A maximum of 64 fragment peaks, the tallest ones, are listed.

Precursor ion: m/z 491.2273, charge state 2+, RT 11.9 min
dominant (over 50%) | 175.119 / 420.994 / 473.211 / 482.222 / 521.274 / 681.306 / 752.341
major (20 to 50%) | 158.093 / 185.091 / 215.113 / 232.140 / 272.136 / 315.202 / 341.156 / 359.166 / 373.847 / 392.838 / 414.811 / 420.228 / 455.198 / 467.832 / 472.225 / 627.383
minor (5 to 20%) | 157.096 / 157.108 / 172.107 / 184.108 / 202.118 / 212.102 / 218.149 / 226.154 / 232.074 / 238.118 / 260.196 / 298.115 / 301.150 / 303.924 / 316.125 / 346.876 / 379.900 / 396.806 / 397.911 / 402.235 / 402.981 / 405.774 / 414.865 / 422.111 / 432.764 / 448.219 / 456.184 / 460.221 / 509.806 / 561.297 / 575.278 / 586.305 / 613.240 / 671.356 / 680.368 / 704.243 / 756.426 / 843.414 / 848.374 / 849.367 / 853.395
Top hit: QTAC[Carbamidomethyl]TC[Carbamidomethyl]LK (99%)
Precursor error: -1.9 ppm
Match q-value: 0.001
Observed mass: 980.440 Da
Residues whose order the peaks leave open: L7-K8
Explained peaks:
m/z 202.12: a2
m/z 212.10: b2-H2O
m/z 260.20: y2
m/z 301.15: b3
m/z 341.16: y5²⁺
m/z 420.23: y3
m/z 482.22: precursor-H2O²⁺
m/z 521.27: y4
m/z 681.31: y5
m/z 704.24: b6-H2O
m/z 752.34: y6
m/z 853.40: y7

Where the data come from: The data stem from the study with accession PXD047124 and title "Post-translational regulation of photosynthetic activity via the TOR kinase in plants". The sample was obtained from Nicotiana benthamiana. Experimental condition: material: leaf; treatment: AZD-8055 (TOR inhibitor); dose: 10 µM. Digestion of the proteins employed trypsin. Instrument and fragmentation method: Q Exactive, HCD.